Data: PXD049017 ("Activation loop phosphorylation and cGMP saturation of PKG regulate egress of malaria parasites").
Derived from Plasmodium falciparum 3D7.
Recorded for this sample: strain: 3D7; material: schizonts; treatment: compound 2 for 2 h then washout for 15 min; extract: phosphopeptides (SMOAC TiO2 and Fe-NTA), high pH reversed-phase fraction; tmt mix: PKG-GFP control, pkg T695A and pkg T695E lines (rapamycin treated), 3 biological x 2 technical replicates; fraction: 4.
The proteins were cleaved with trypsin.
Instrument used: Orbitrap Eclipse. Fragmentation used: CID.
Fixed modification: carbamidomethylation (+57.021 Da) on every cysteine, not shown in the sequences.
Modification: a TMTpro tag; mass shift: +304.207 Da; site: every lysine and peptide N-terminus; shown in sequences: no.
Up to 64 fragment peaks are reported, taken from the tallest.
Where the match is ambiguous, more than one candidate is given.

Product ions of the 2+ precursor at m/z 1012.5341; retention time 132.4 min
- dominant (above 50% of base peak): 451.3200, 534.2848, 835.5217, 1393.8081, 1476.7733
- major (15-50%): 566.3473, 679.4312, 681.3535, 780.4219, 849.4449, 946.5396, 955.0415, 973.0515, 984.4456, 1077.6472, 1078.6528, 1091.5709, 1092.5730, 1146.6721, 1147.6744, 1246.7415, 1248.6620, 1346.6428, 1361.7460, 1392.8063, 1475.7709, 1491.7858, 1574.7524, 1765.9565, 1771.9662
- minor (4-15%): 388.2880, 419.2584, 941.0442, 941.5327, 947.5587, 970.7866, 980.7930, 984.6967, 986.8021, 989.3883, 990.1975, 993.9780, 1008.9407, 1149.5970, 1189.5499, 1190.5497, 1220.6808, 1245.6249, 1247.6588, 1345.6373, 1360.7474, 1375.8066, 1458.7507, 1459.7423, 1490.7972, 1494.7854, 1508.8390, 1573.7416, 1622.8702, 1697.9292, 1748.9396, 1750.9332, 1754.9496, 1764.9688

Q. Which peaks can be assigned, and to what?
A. b1 419.26; y1 451.32; b2 534.28; y2 566.35; y3 679.43; b3 681.35; b4 780.42; y5 835.52; b5-H3PO4 849.44; y7 1077.65; y7 isotope 1078.65; b7-H3PO4 1091.57; y8-H3PO4 1146.67; y8-H3PO4 isotope 1147.67; b7 1189.55; b7 isotope 1190.55; b9-H3PO4 1247.66; b9 1345.64; b10-H3PO4 1360.75; y10-H3PO4 1392.81; b11-H3PO4 1475.77; y10 1490.80; b11 1573.74

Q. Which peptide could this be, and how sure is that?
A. NDFVS(ph)LEGVLDK
How sure: confident
Close rivals: none